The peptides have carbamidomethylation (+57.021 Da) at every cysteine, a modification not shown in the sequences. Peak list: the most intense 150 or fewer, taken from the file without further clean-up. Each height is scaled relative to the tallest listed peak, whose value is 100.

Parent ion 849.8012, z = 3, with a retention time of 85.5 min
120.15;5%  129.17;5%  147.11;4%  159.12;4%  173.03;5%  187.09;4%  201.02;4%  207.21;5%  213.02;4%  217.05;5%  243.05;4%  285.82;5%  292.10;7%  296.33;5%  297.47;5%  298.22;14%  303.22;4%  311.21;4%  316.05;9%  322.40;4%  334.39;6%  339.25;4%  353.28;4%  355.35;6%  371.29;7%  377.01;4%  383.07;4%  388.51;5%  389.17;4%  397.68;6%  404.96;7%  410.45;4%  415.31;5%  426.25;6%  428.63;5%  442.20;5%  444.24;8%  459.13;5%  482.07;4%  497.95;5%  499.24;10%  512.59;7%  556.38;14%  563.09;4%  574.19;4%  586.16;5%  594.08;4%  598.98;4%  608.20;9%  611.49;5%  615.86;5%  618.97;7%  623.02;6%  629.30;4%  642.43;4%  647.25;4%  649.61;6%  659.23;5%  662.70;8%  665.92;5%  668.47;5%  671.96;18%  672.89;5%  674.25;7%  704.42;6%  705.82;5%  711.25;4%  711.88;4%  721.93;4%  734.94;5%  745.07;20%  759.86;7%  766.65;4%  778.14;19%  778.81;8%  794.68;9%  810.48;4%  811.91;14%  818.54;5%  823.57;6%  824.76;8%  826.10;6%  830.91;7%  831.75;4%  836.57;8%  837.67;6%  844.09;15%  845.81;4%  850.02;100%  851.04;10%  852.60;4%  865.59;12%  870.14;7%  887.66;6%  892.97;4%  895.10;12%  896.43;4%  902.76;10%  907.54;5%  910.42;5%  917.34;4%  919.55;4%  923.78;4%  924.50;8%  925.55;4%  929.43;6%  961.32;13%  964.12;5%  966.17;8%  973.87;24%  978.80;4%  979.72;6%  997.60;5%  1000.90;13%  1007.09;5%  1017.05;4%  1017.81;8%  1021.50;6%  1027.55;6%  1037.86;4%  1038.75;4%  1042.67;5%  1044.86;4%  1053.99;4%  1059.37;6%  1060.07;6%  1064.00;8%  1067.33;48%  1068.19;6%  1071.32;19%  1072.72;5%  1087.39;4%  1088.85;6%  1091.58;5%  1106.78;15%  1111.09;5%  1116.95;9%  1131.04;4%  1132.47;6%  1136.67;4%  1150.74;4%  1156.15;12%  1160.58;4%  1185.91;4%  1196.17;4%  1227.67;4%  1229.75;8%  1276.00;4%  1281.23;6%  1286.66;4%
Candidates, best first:
#1 DTVVGEGTKIDNLVQIAHNVVIGR, probability 0.99
Molecular formula: C110H187N33O36 | Monoisotopic mass: 2546.3816 Da | Error: +0.0 ppm | Bond coverage: 12 of 23 | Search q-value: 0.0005 | Source protein: UDP-3-O-acylglucosamine N-acyltransferase (lpxD, A9W4H0) | Protein positions: 240-263 | Protein's organism: Methylorubrum extorquens | Measured neutral mass: 2546.382 Da
What each peak is: 1067.33 -> y_20++, 973.87 -> y_18++, 745.07 -> y_21+++, 778.14 -> y_22+++, 671.96 -> b_13++, 844.09 -> precursor-H2O+++, 1106.78 -> y_10+, 298.22 -> b_3-H2O+, 895.10 -> y_16++, 865.59 -> y_8+, 1116.95 -> y_21++, 794.68 -> y_7+, 1229.75 -> b_12+, 444.24 -> y_4+ or b_9++, 887.66 -> b_9+, 415.31 -> b_4+, 217.05 -> b_2+, 978.80 -> y_9+

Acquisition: The biological material was derived from Methylorubrum extorquens PA1. The study examines how rare-earth elements such as La3+ regulate methanol dehydrogenases and other proteins in the phyllosphere bacterium Methylobacterium extorquens PA1. Proteomes of bacteria recovered from Arabidopsis thaliana leaves (in planta) were compared with those of bacteria grown on plates, and La3+-regulated proteins were identified in defined media. The sample: strain: PA1; material: bacterial cells. Digestion: trypsin. Mass spectrometer Orbitrap Fusion, fragmentation HCD. Fragment masses are of low resolution, good to about 0.5 m/z.